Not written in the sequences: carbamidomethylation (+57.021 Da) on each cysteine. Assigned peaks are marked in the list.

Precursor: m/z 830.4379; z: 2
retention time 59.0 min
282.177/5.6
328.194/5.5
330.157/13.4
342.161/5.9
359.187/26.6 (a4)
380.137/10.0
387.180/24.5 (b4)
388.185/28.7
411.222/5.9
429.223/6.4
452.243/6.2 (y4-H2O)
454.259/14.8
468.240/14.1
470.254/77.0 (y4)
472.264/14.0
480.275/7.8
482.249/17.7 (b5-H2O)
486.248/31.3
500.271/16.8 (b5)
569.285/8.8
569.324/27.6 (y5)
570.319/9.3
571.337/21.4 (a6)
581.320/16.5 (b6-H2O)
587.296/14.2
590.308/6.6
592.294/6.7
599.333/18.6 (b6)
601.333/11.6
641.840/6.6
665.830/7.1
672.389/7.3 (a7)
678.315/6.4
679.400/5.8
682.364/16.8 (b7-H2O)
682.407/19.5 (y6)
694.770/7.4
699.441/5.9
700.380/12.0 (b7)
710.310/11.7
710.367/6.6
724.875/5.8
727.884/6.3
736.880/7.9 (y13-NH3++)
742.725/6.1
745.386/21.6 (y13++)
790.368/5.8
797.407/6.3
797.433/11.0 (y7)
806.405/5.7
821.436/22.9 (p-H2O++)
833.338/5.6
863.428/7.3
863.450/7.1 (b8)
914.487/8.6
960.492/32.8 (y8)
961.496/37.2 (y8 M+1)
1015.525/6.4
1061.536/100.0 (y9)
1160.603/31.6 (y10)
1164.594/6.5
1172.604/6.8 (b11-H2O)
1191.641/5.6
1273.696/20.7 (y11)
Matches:
  GIN[Deamidated]TLVTYDLVPEPK	0.95
PTMs: deamidation on N3; Elemental formula: C76H122N16O25; Calculated monoisotopic mass: 1658.8767 Da; Error: -9.3 ppm; Matched intensity: 63%; Bonds covered: 9 of 14; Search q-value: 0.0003; Observed mass: 1658.861 Da; Stretches of unproven order: G1-I2, N3-T4, P12-K15

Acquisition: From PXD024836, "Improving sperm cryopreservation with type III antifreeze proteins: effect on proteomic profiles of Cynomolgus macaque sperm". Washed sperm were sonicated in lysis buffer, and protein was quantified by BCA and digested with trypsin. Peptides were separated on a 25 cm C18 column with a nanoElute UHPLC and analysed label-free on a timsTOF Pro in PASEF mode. Experimental condition: organism: Macaca fascicularis; material: sperm. For digestion, trypsin was used. Instrument used: timsTOF Pro.